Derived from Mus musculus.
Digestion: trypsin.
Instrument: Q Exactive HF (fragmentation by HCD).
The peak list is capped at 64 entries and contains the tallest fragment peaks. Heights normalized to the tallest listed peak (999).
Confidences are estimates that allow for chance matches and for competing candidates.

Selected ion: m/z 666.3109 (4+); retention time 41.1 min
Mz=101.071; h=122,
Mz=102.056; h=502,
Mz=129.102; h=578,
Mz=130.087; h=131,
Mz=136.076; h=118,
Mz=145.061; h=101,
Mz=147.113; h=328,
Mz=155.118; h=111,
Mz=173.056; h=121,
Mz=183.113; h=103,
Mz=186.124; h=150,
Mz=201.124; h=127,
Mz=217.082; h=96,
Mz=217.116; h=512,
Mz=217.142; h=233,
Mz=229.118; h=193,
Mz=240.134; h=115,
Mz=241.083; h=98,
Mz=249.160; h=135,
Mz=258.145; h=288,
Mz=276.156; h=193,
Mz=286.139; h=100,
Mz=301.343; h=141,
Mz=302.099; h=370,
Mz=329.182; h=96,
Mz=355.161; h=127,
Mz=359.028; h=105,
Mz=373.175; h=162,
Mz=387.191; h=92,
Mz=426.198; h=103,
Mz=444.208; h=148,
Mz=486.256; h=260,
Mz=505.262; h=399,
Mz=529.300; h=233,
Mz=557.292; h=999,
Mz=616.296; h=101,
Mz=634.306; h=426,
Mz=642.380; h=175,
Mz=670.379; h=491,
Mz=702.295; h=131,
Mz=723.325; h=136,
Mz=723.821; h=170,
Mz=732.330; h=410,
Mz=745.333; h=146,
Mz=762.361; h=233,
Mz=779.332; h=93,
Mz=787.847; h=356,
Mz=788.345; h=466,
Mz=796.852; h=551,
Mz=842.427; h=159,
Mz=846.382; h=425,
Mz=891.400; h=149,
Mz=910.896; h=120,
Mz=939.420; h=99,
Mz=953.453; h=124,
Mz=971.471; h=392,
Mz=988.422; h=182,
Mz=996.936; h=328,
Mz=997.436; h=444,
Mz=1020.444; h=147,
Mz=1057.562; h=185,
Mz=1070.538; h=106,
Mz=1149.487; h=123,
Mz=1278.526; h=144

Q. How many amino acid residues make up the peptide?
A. Peptide length = 23 residues.

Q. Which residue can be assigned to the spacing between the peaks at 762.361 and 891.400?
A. The gap comes to 129.039. The residue that fits is glutamate (E), residue mass 129.043.

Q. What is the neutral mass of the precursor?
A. Evaluating 4 × (m/z − 1.00728) gives 2661.214 Da.

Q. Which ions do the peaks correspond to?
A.
b(5)	557.292
y(1)-H2O	129.102
y(13)++	796.852
Imm-E	102.056
b(6)	670.379
y(13)-NH3++	788.345
y(17)++ 13C	997.436
y(5)	634.306
y(14)++	846.382
y(12)++	732.330
y(4)	505.262
b(9)	971.471
internal N[Deamidated]GE	302.099
y(13)-H2O++	787.847
y(1)	147.113
y(17)++	996.936
b(2)	258.145
b(4)	486.256
a(5)	529.300
y(6)	762.361
internal DI	229.118
y(2)	276.156
y(17)-NH3++	988.422
a(6)	642.380
y(12)-NH3++	723.821
b(3)	373.175
b(8)	842.427
internal GK	186.124
y(7)	891.400
internal EGKE	444.208
y(8)	1020.444
y(6)-NH3	745.333
y(10)	1278.526
y(12)-H2O++	723.325
y(1)-NH3	130.087
b(3)-H2O	355.161
internal DI-CO	201.124
b(9)-H2O	953.453
y(9)	1149.487
Imm-Q	101.071
internal N[Deamidated]G	173.056
y(15)++	910.896
b(2)-H2O	240.134
b(10)	1070.538
internal N[Deamidated]G-CO	145.061
y(5)-H2O	616.296
internal IN[Deamidated]G	286.139
y(16)++	939.420
y(3)-NH3	387.191

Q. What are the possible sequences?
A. KEDIAIN[Deamidated]GEVEGKEEEEQETQEK, probability 0.98

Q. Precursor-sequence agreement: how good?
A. Taking 666.3108 as the calculated m/z, the error equals +0.1 ppm.